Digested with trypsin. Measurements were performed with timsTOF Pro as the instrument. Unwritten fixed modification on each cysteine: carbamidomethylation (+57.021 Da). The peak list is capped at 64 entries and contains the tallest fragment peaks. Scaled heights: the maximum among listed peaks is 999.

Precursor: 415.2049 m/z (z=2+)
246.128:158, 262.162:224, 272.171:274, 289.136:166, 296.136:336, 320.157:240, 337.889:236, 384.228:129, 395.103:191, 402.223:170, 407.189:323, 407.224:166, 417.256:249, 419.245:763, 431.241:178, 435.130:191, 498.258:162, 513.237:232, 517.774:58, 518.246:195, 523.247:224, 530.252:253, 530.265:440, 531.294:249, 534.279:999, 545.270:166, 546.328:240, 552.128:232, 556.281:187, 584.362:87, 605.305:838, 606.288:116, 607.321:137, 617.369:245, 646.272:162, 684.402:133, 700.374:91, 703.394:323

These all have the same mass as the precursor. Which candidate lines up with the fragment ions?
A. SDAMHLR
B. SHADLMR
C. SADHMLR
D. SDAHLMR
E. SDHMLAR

B = SHADLMR. The number of matched b and y ions is 0 for A, 4 for B, 1 for C, 1 for D and 0 for E.

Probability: 90%
What each peak is:
289.136  y2-NH3
296.136  b3
402.223  y3-NH3
419.245  y3
534.279  y4
605.305  y5